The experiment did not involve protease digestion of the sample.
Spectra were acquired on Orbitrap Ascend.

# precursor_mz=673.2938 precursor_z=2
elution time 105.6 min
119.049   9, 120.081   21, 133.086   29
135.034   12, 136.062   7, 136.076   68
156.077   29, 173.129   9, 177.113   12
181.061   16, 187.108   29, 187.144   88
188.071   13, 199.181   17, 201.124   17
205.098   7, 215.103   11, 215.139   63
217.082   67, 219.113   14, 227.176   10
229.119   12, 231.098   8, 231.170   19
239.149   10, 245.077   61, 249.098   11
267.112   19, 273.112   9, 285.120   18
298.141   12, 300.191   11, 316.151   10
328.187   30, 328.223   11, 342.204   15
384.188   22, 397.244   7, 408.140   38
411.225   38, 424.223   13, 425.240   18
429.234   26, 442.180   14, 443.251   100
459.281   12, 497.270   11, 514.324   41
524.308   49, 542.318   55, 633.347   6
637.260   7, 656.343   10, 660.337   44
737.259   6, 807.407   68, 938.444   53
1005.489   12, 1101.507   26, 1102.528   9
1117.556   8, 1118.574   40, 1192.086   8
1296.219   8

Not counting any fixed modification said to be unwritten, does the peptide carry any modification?
No, none.

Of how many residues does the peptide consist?
A total of 10 residues.

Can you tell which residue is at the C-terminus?
The residue is histidine (H).

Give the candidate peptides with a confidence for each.
DEYMFYLVEH (0.99)

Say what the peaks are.
120.081 (imm. F), 136.076 (imm. Y), 156.077 (y1), 217.082 (a2), 245.077 (b2), 267.112 (y2-H2O), 285.120 (y2), 342.204 (internal LVE), 384.188 (y3), 408.140 (b3), 424.223 (internal FYL), 442.180 (internal YMF), 497.270 (y4), 660.337 (y5), 807.407 (y6), 938.444 (y7), 1101.507 (y8)

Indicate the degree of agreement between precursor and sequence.
Compared with the calculated m/z (673.2921), the error amounts to +2.5 ppm.

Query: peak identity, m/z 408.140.
m/z 408.140 represents b3, namely the first 3 residues (DEY), charge 1+.

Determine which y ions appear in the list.
y1, y2, y3, y4, y5, y6, y7 and y8.

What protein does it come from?
DNA-binding protein RFX2 (RFX2, P48378), residues 646 to 655; number of other genes with the same peptide: 1.